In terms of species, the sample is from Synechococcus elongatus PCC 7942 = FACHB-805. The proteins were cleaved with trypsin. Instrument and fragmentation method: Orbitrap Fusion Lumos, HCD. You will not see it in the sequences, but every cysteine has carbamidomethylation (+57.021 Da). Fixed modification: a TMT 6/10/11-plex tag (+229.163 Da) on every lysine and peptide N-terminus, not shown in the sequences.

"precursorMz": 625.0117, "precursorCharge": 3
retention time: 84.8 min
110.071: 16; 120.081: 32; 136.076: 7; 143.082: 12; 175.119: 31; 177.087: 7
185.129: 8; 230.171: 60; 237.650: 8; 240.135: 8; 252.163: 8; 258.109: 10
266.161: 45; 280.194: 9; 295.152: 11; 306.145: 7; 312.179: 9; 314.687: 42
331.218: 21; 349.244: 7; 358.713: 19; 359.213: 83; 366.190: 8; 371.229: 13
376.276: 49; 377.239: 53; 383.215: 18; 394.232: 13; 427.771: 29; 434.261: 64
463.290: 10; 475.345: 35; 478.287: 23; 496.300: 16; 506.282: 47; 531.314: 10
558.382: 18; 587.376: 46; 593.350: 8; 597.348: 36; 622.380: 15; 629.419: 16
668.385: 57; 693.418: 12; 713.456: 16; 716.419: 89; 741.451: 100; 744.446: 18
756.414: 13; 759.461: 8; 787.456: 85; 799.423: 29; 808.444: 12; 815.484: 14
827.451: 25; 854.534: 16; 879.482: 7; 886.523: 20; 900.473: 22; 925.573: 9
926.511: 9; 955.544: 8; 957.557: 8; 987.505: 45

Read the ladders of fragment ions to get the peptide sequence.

Precursor (3+) at m/z 625.0117: neutral mass 1872.013 Da.

Starting from water plus a proton (19.018), the y series reads from the C-terminus:
y1 175.119: +156.101 = R
y2 312.179: +137.060 = H
y3 383.215: +71.036 = A
y4 496.300: +113.085 = L/I
y5 597.348: +101.048 = T
y6 668.385: +71.037 = A
y7 799.423: +131.038 = M
y8 900.473: +101.050 = T
y9 987.505: +87.032 = S
MH+ minus the last y ion: 885.52 = a gap, not read here

b series, reading in from the N-terminus, initial value a proton (1.007):
b1 377.239: +376.232 = F with the terminal +229.16
b3 587.376: +210.137 = possibly L/I + P
b4 716.419: +129.043 = E
b5 787.456: +71.037 = A
b6 886.523: +99.067 = V

From these steps alone: F<gap 210.137>EAVSTMATLAHR. Any L could be I.

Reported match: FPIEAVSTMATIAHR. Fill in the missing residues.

210.137: PI, 210.137 by calculation
The whole peptide comes to 1872.013 Da, against 1872.013 measured.

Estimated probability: 99%
What each peak is: 175.119 [y1], 312.179 [y2], 383.215 [y3], 496.300 [y4], 597.348 [y5], 668.385 [y6], 799.423 [y7], 900.473 [y8], 987.505 [y9], 377.239 [b1], 587.376 [b3], 716.419 [b4], 787.456 [b5], 886.523 [b6], 295.152 [y2-17], 366.190 [y3-17], 478.287 [y4-18], 955.544 [b7-18], 349.244 [a1], 759.461 [a5], 185.129 [int(IA)], 110.071 [imm(H)], 120.081 [imm(F)], 230.171 [whole tag]
Probably co-isolated: GFPPILAAADAM[Oxidation]VK (3+), giving 376.276 [y1], 434.261 [b2], 475.345 [y2], 531.314 [b3], 622.380 [y3], 693.418 [y4], 741.451 [b5], 808.444 [y5], 854.534 [b6], 879.482 [y6], 925.573 [b7]